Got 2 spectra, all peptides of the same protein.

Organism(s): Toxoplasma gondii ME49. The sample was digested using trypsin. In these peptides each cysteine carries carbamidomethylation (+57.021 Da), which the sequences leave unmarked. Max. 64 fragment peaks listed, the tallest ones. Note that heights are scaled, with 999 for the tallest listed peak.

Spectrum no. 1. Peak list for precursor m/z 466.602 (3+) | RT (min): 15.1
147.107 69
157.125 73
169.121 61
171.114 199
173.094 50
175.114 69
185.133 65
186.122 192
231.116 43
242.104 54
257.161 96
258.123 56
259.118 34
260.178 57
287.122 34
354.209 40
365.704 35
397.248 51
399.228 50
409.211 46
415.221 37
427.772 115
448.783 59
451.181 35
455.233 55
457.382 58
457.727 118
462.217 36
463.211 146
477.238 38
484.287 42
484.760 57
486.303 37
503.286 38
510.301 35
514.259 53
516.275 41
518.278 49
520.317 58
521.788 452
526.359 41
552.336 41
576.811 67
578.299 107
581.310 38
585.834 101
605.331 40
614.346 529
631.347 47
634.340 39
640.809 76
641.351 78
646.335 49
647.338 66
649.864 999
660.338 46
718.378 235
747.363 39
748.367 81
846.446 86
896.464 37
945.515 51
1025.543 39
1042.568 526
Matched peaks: 484.287: y4, 846.446: y7 +QSF, 945.515: y8 +V, 1042.568: y9 +P, 521.788: y9²⁺, 585.834: y10²⁺ +K, 614.346: y11²⁺ +G, 649.864: y12²⁺ +A, 171.114: b2 +VA, 1025.543: y9-NH3, 641.351: y12-NH3²⁺, 186.122: internal-GK, 257.161: internal-AGK
Peptide: VAGKPVQSFSHIK (confidence 99%)

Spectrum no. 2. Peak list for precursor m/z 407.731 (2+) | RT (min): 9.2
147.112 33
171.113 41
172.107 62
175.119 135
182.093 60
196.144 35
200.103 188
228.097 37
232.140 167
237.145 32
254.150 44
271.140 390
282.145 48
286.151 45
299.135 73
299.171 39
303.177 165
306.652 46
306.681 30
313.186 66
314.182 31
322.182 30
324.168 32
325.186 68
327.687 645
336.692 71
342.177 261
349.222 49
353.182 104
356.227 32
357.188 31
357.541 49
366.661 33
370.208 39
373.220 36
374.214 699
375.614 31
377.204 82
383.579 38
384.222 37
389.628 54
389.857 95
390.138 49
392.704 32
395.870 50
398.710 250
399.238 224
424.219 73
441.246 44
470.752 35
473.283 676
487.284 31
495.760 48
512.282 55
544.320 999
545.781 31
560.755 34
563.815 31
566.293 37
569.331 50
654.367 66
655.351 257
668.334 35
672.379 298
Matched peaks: 175.119: y1 +R, 232.140: y2 +G, 303.177: y3 +A, 374.214: y4 +A, 473.283: y5 +V, 237.145: y5²⁺, 544.320: y6 +A, 672.379: y7 +Q, 336.692: y7²⁺, 271.140: b3 +AAQ, 342.177: b4 +A, 441.246: b5 +V, 512.282: b6 +A, 286.151: y3-NH3, 357.188: y4-NH3, 655.351: y7-NH3, 324.168: b4-H2O, 424.219: b5-NH3, 566.293: b7-NH3, 314.182: a4, 171.113: internal-AV, 172.107: internal-AQ-CO, 200.103: internal-AQ, 299.171: internal-QAV, 313.186: internal-AVAA, 370.208: internal-AQAV
Peptide: AAQAVAAGR (confidence 99%)

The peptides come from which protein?
PPIC-type PPIASE domain-containing protein (TGME49_228040, S8EUZ2).

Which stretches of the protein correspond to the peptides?
AAQAVAAGR (157-165), VAGKPVQSFSHIK (176-188).

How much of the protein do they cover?
22 of 912 residues, which is 2%.